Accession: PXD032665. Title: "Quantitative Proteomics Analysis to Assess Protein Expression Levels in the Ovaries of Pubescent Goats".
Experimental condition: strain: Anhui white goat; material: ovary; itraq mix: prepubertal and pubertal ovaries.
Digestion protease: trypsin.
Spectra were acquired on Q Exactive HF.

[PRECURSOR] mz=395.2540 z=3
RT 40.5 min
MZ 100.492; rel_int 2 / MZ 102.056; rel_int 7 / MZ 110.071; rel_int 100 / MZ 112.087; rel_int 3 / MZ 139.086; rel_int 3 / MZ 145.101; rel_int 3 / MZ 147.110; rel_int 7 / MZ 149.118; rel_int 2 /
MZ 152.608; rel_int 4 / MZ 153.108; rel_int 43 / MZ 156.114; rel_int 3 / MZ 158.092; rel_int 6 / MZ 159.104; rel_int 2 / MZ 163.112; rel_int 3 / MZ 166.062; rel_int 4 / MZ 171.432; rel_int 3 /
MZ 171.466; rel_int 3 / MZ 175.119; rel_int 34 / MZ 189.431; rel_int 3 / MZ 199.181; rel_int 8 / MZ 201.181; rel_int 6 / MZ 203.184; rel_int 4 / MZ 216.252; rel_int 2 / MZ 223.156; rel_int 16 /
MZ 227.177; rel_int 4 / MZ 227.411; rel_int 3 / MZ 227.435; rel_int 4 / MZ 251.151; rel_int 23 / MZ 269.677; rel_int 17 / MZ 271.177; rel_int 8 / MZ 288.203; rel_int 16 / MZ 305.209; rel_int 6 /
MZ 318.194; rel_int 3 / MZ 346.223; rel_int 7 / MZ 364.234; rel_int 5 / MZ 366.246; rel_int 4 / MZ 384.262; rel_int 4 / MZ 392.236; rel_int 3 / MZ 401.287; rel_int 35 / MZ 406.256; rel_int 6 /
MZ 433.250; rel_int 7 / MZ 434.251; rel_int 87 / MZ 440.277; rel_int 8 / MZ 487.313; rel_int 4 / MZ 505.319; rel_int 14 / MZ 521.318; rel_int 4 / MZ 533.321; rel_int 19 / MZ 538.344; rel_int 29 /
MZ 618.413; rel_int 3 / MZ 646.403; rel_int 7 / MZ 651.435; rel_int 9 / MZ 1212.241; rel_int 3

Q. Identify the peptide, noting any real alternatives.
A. [+304.2054]-EVLHLLR (0.85) / [+304.2054]-DLLHLLR (0.15)
Another sequence also explains some of the peaks.

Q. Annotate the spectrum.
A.
* 102.056 = Imm-E
* 110.071 = Imm-H
* 112.087 = Imm-R-NH3
* 158.092 = y1-NH3
* 175.119 = y1
* 199.181 = int LL-CO
* 223.156 = int LH-CO
* 227.177 = int LL
* 251.151 = int LH
* 269.677 = y4^2
* 271.177 = y2-NH3
* 288.203 = y2
* 364.234 = int LHL
* 384.262 = y3-NH3
* 392.236 = b4^2
* 401.287 = y3
* 406.256 = a1
* 434.251 = b1
* 505.319 = b6^2
* 521.318 = y4-NH3
* 533.321 = b2
* 538.344 = y4
* 618.413 = a3
* 646.403 = b3
* 651.435 = y5

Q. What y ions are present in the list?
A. y1, y2, y3, y4 and y5.

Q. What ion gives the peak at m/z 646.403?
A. m/z 646.403 is identified as b3, representing the first 3 residues (EVL), charge 1+.